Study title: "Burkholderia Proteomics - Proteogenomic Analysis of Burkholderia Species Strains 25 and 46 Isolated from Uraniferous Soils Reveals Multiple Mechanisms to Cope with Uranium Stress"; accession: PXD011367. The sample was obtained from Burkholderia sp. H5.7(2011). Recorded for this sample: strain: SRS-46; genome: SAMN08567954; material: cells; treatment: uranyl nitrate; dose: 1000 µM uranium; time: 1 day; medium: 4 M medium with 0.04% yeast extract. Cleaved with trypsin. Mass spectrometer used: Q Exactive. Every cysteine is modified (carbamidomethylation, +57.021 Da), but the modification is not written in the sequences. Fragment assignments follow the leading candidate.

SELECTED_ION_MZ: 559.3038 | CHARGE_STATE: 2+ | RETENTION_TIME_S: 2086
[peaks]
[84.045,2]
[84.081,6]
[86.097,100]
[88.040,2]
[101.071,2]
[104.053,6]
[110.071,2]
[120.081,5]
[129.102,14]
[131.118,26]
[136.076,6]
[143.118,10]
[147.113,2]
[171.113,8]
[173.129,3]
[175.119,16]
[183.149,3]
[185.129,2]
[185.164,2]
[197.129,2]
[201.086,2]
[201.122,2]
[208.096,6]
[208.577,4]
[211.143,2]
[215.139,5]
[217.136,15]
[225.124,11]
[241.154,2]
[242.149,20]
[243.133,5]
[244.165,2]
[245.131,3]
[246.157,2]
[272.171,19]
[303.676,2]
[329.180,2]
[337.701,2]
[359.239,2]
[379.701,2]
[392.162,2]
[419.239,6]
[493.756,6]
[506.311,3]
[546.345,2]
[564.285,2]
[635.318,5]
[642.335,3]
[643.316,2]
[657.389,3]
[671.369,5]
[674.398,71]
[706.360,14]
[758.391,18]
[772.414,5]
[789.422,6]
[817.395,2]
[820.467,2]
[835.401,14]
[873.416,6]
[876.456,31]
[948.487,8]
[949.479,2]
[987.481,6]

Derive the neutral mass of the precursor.
The value is 1116.593 Da, the product of (m/z − 1.00728) and 2.

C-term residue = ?
Arginine [R].

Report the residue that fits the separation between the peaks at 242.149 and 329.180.
The spacing of 87.031 matches serine (S), whose residue mass is 87.032.

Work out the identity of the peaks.
175.12: y1, 246.16: y2, 359.24: y3, 506.31: y4, 674.40: y6, 337.70: y6^2, 789.42: y7, 876.46: y8, 242.15: b2, 329.18: b3, 987.48: y9-NH3, 493.76: y9-H2O^2, 225.12: b2-NH3, 185.13: internal LA, 84.05: Imm-Q-NH3, 86.10: Imm-L/I, 88.04: Imm-D, 101.07: Imm-Q, 120.08: Imm-F

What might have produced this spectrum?
LQSDPAFLAR (99%)

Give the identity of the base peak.
The peak at m/z 86.097 is the ion Imm-L/I, which here means the immonium ion of leucine or isoleucine.

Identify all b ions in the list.
b2 and b3.